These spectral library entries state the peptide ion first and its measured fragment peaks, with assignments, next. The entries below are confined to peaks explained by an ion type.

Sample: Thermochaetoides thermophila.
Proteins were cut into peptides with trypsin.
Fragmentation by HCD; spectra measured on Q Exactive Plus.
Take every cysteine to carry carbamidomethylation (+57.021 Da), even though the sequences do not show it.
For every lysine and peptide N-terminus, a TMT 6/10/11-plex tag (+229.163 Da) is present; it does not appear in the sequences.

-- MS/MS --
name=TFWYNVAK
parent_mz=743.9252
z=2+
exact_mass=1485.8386
120.080 / 5 immonium F
136.075 / 6 immonium Y
159.091 / 9 immonium W
230.170 / 100 tag ion
303.222 / 19 a1
331.217 / 59 b1
334.153 / 5 FW internal
376.275 / 64 y1
447.312 / 64 y2
450.291 / 15 a2
460.276 / 7 b2-H2O
478.285 / 65 b2
546.380 / 28 y3
636.370 / 26 a3
643.398 / 6 y4-NH3
660.423 / 60 y4
664.364 / 58 b3
734.921 / 19 precursor-H2O++
735.417 / 41 precursor-NH3++
799.435 / 12 a4
823.486 / 66 y5
827.428 / 40 b4
913.477 / 7 a5
941.470 / 49 b5
1009.565 / 43 y6
1012.545 / 13 a6
1040.538 / 36 b6
1111.577 / 21 b7
1156.634 / 32 y7
Reliability: 99%

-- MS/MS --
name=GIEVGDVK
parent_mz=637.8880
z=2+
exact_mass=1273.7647
230.170 / 90 tag ion
287.191 / 33 b1
372.281 / 25 a2
376.274 / 38 y1
400.275 / 27 b2
475.343 / 100 y2
501.321 / 6 a3
529.315 / 52 b3
600.387 / 8 a4
628.384 / 19 b4
647.393 / 26 y4
685.405 / 8 b5
746.456 / 23 y5
800.433 / 60 b6
875.499 / 9 y6
899.498 / 7 b7
Reliability: 99%

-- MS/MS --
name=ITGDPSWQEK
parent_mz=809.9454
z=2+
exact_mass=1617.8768
230.170 / 44 tag ion
315.259 / 13 a1
343.254 / 18 b1
376.275 / 22 y1
444.301 / 8 b2
501.323 / 3 b3
505.317 / 8 y2
616.349 / 100 b4
633.377 / 10 y3
800.432 / 7 b6
800.938 / 10 precursor-H2O++
801.437 / 12 precursor-NH3++
819.455 / 9 y4
906.484 / 4 y5
958.522 / 5 a7
985.532 / 4 y6-H2O
986.514 / 6 b7
1003.539 / 99 y6
1114.569 / 6 b8
1118.559 / 3 y7
1175.587 / 14 y8
1243.609 / 7 b9
1276.637 / 19 y9
Reliability: 99%

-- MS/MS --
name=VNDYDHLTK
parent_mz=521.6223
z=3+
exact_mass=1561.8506
110.071 / 55 immonium H
136.075 / 10 immonium Y
223.155 / 3 HL-CO internal
225.098 / 2 DH-CO internal
230.170 / 12 tag ion
251.150 / 4 HL internal
253.092 / 3 DH internal
301.243 / 2 a1
329.237 / 4 b1
355.231 / 3 y4-H2O++
364.236 / 10 y4++
376.275 / 21 y1
416.155 / 3 YDH internal
421.749 / 2 y5++
443.278 / 3 b2
459.313 / 2 y2-H2O
477.322 / 86 y2
478.227 / 5 b6-H2O++
487.231 / 28 b6++
494.274 / 2 y6-H2O++
503.280 / 3 y6++
515.620 / 12 precursor-H2O+++
543.772 / 5 b7++
558.307 / 36 b3
572.395 / 4 y3-H2O
585.291 / 2 b8-H2O++
590.406 / 44 y3
721.370 / 8 b4
727.465 / 5 y4
819.370 / 2 b5-NH3
836.397 / 100 b5
842.494 / 2 y5
945.459 / 2 a6
955.446 / 3 b6-H2O
973.457 / 7 b6
Reliability: 99%

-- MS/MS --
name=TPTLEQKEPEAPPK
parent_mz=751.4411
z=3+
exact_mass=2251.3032
230.170 / 65 tag ion
303.222 / 21 a1
331.217 / 62 b1
376.274 / 32 y1
473.327 / 30 y2
570.380 / 94 y3
628.882 / 19 b7++
641.417 / 29 y4
642.405 / 7 b4
677.410 / 9 y8++
693.404 / 95 b8++
741.442 / 20 y9++
745.438 / 34 precursor-H2O+++
771.446 / 11 b5
805.955 / 14 y10++
806.451 / 45 b10++
841.969 / 47 b11++
867.513 / 80 y6
890.496 / 8 b12++
899.499 / 6 b6
961.552 / 100 y13++
978.548 / 8 y7-H2O
979.546 / 8 y7-H2O M+1
996.555 / 13 y7
Reliability: 99%

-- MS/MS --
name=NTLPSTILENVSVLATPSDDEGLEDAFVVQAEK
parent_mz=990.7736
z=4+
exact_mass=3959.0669
120.080 / 12 immonium F
230.169 / 23 tag ion
243.133 / 15 LE internal
244.092 / 13 EN internal
357.176 / 15 LEN internal
376.275 / 64 y1
415.146 / 16 PSDD internal
505.316 / 50 y2
544.188 / 8 PSDDE internal
558.344 / 69 b3
576.353 / 76 y3
641.346 / 10 PSTILE internal
686.404 / 9 y4-H2O
687.387 / 11 y4-NH3
704.413 / 85 y4
803.481 / 100 y5
825.466 / 27 b6-H2O
843.476 / 41 b6
902.551 / 47 y6
938.546 / 9 b7-H2O
956.559 / 88 b7
1039.510 / 17 y17++
1040.011 / 30 y17++ M+1
1049.617 / 37 y7
1069.641 / 40 b8
1120.654 / 22 y8
1198.688 / 37 b9
1235.682 / 30 y9
1312.727 / 14 b10
1364.717 / 20 y10
1411.790 / 10 b11
Reliability: 99%